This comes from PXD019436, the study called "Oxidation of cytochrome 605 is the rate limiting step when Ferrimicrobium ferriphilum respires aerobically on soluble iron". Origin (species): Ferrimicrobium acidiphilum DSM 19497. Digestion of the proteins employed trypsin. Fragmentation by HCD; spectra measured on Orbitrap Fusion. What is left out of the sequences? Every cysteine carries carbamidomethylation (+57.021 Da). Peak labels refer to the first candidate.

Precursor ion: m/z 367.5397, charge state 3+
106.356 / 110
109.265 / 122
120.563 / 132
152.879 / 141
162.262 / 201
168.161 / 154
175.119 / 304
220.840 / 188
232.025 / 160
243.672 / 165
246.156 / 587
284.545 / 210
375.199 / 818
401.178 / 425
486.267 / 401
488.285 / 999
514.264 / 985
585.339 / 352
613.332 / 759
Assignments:
ion	m/z
y1	175.119
y2	246.156
y3	375.199
y4	488.285
b3	401.178
b4	514.264
b5	613.332
a4	486.267
a5	585.339
Top hit: DRELVLEAR
ID confidence: 99%
Modified residues: none
Elemental formula: C46H81N15O16
Share of listed intensity explained: 78%
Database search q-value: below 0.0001
Protein: ATP-dependent DNA helicase RecG (recG, A0A0D8FYG0)
Order taken from the database: D1-E3